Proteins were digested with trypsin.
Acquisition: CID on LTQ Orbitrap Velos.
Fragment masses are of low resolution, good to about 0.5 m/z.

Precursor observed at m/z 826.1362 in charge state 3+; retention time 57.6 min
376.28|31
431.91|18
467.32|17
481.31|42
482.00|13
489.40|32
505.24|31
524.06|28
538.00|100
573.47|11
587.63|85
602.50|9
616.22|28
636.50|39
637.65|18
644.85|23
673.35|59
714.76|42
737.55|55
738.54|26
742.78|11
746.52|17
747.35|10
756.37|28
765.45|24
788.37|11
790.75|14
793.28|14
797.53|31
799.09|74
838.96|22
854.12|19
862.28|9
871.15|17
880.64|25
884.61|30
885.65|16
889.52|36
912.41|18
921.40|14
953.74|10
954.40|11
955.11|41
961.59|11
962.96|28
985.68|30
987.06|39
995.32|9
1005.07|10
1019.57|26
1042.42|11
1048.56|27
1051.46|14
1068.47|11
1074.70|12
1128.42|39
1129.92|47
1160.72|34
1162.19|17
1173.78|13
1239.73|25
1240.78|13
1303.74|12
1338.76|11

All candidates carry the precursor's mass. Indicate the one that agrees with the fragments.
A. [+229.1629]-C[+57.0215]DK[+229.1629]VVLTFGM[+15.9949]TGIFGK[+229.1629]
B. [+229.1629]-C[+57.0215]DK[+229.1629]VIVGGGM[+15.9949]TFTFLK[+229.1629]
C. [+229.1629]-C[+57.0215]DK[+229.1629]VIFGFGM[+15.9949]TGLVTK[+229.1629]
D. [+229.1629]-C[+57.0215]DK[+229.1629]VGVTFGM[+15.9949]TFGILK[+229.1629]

B ([+229.1629]-C[+57.0215]DK[+229.1629]VIVGGGM[+15.9949]TFTFLK[+229.1629]). b and y ions with a match: 12 for A, 23 for B, 11 for C and 10 for D.

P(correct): 99%
Fragment annotation: 376.28 y1+ +K[+229.1629] | 489.40 y2+ +L | 636.50 y3+ +F | 737.55 y4+ +T | 884.61 y5+ +F | 985.68 y6+ +T | 1303.74 y10+ | 987.06 y14++ | 505.24 b2+ +[+229.1629]-C[+57.0215]D | 431.91 b3++ +K[+229.1629] | 961.59 b4+ +V | 481.31 b4++ | 1074.70 b5+ +I | 538.00 b5++ | 1173.78 b6+ +V | 587.63 b6++ | 616.22 b7++ +G | 673.35 b9++ +GG | 746.52 b10++ +M[+15.9949] | 1051.46 b15++ | 637.65 y3+ M+1 | 738.54 y4+ M+1 | 885.65 y5+ M+1